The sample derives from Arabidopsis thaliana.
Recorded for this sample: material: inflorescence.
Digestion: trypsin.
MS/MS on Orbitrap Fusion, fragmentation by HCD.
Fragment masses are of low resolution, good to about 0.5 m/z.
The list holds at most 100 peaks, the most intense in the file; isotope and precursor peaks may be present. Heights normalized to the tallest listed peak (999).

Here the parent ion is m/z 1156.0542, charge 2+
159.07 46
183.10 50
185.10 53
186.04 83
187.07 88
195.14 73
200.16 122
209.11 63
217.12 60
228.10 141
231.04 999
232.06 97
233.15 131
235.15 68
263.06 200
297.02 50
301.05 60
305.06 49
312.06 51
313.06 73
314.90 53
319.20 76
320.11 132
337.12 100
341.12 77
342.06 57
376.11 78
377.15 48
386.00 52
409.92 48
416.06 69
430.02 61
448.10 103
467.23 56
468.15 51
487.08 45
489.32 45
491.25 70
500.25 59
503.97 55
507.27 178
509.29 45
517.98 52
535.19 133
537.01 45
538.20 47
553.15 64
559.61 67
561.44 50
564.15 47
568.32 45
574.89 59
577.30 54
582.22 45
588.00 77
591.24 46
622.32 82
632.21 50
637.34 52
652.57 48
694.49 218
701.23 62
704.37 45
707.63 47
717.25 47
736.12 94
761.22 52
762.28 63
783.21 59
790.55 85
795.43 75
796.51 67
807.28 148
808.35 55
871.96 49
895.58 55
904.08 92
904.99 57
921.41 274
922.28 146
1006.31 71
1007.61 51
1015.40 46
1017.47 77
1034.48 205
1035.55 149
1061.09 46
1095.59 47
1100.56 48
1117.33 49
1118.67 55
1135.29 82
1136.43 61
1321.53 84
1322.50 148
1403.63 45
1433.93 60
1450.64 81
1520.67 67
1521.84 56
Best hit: LNIGHSNANITGEQALFDGQPD
Certainty: 99%
Modified residues: none | Chemical formula: C98H151N29O36 | Calculated monoisotopic mass: 2310.0877 Da | Mass error: +2.7 ppm | Cleavages seen: 10 of 21 | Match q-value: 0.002 | Precursor neutral mass: 2310.094 Da | Peptide ends: one end was not made by the enzyme | Order not shown by the fragments: L1-N2, I3-H5, N7-A8, T11-E13, Q14-A15, L16-D18, G19-Q20, P21-D22
Ions assigned: 200.16 is a2 | 228.10 is b2 | 231.04 is y2 | 416.06 is y4 | 507.27 is a5 | 535.19 is b5 | 622.32 is b6 | 807.28 is b8 | 808.35 is b8 isotope | 921.41 is b9 | 922.28 is b9 isotope | 1017.47 is b10-NH3 | 1034.48 is b10 | 1035.55 is b10 isotope | 1321.53 is b13 | 1520.67 is b15 | 1521.84 is b15 isotope